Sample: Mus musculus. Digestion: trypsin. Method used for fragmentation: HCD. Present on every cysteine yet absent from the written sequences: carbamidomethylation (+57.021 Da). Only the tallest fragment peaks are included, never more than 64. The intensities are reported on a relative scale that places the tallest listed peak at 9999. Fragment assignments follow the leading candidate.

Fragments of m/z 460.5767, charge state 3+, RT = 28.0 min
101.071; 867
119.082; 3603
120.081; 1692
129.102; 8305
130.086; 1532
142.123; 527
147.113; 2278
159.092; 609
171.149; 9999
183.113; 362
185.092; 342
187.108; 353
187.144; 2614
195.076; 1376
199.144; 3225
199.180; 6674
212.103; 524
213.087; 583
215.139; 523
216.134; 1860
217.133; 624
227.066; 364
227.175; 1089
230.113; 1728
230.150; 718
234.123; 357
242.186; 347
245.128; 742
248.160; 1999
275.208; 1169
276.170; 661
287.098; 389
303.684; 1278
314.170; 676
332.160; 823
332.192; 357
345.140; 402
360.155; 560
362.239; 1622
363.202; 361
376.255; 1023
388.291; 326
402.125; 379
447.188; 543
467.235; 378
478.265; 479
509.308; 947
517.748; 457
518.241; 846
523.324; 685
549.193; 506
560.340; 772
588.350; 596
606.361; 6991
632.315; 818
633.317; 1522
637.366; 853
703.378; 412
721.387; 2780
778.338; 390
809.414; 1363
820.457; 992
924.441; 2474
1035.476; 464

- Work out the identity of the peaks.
  - y1, 147.11
- y2, 248.16
- y3, 376.26
- y4, 523.32
- y5, 637.37
- y7, 809.41
- y8, 924.44
- b2, 227.18
- y1-18, 129.10
- y1-17, 130.09
- y2-18, 230.15
- y9-17, 1035.48
- y9-18(2+), 517.75
- y9-17(2+), 518.24
- a2, 199.18
- int(GDN), 287.10
- int(TQD), 345.14
- int(DGDN), 402.13
- Q immonium, 101.07
- F immonium, 120.08

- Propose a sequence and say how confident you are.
  IITQDGDNFKTK (confidence 0.99)
Probable co-eluting peptide: VVDPFSKK (2+, m/z 460.27): b2 199.14, y2 275.21, b3 314.17, y3 362.24, y4 509.31, y5 606.36, y6 721.39, y7 820.46